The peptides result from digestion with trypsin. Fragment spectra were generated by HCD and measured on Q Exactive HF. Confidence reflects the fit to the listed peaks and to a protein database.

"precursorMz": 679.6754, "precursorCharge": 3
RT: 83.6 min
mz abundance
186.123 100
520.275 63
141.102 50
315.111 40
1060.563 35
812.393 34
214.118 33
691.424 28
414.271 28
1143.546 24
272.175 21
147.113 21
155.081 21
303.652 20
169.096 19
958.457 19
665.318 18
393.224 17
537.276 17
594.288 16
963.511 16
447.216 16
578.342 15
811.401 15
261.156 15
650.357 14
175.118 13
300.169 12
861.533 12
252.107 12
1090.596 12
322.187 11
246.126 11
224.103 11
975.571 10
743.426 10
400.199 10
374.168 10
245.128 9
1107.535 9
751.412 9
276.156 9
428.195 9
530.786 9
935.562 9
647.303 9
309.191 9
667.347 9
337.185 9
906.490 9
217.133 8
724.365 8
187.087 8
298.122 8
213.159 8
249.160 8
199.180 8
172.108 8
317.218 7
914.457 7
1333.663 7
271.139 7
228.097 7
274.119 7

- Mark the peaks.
  175.118 = y1 +R, 322.187 = y2 +F, 393.224 = y3 +A, 578.342 = y4 +K(cam), 691.424 = y5 +I, 861.533 = y7 +GI, 975.571 = y8 +N, 1090.596 = y9 +D, 667.347 = y11 2+ +NE, 155.081 = b2 +GP, 315.111 = b3 +C(cam), 428.195 = b4 +I, 400.199 = a4

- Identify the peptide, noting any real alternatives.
    GPC(cam)IIYNEDNGIIK(cam)AFR	90%

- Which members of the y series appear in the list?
  y1, y2, y3, y4, y5, y7, y8, y9 and y11.

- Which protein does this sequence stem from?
  Large ribosomal subunit protein uL4 (RPL4, P36578, Homo sapiens), residues 206 to 222.

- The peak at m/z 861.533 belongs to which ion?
  The signal at m/z 861.533 is annotated y7: the last 7 residues (GIIKAFR), charge 1+.

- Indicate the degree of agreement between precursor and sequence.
  Theoretical m/z 679.6789; mass error -5.2 ppm.